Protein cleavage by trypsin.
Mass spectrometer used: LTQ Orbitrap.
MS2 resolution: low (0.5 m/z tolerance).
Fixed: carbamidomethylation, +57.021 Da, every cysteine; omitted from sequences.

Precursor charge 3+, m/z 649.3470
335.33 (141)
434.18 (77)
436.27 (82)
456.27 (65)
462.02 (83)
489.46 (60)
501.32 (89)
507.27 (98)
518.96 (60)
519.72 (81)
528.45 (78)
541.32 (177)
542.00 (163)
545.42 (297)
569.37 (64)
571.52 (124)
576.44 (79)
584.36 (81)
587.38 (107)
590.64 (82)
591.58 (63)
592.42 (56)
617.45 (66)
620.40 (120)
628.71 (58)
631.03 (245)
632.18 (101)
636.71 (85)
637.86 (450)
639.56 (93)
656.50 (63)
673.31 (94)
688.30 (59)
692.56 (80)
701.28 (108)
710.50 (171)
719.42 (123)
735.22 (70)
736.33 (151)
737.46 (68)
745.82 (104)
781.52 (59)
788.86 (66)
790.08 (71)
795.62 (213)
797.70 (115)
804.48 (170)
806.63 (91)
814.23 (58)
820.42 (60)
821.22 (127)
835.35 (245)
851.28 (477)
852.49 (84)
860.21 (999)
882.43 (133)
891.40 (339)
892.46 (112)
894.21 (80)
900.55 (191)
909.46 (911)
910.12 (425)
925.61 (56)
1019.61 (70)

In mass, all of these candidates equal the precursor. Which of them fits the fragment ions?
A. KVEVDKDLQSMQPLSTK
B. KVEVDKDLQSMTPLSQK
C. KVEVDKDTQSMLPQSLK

A. Ion matches (b and y): 18 for A, 15 for B and 11 for C.

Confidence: firm
Interpreted peaks: 860.21 = y15^2+; 909.46 = y16^2+; 891.40 = y8; 545.42 = y5; 795.62 = y14^2+; 900.55 = b16^2+ or y16-H2O^2+; 804.48 = y7; 335.33 = y3; 571.52 = b5; 892.46 = y8 iso1; 745.82 = y13^2+; 673.31 = y6; 806.63 = b14^2+; 692.56 = b12-H2O^2+; 1019.61 = y9; 456.27 = b4; 656.50 = y6-NH3